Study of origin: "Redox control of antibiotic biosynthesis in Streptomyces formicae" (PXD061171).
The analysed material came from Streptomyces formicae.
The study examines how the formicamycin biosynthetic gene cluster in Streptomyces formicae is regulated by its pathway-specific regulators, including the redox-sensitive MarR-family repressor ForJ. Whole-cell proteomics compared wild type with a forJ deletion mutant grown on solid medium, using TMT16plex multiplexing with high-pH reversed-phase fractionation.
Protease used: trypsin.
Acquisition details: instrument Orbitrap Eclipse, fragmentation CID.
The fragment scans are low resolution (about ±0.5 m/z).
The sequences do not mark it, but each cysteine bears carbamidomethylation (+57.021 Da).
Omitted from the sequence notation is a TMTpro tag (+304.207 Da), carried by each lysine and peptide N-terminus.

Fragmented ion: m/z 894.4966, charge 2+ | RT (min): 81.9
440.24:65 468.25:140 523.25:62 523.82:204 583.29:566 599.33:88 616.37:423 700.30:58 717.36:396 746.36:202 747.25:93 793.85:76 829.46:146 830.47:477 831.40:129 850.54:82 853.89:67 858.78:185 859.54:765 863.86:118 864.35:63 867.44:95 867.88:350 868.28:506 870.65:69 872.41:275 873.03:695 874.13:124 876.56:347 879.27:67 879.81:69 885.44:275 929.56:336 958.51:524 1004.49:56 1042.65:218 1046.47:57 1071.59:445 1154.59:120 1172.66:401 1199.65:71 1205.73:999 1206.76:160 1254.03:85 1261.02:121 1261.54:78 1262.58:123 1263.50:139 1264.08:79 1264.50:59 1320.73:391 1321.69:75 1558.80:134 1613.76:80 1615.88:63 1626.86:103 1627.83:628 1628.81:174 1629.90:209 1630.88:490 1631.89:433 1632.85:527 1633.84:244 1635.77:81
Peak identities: y6 = 616.37, y7 +T = 717.36, y8 +L = 830.47, y9 +V = 929.56, y10 +L = 1042.65, y11 +Y = 1205.73, y12 +D = 1320.73, b1 +Y = 468.25, b2 +D = 583.29, b3 +Y = 746.36, b4 +L = 859.54, b5 +V = 958.51, b6 +L = 1071.59, b7 +T = 1172.66, b12 = 1613.76, y6-NH3 = 599.33, y7-NH3 = 700.30, b7-H2O = 1154.59, a1 = 440.24, prec-H2O++ = 885.44, b3 isotope = 747.25, y8 isotope = 831.40, y11 isotope = 1206.76, y12 isotope = 1321.69
Proposed peptide: YDYLVLTPGSVTR - 99%
Modifications: only the fixed ones
Formula: C76[13C]7H131N17[15N]2O24
Calculated monoisotopic mass: 1786.9790 Da
Precursor error: -0.2 ppm
Intensity explained: 50%
Source protein: NADH dehydrogenase (KY5_0937, A0A291Q392)
Species: Streptomyces formicae
Precursor neutral mass: 1786.979 Da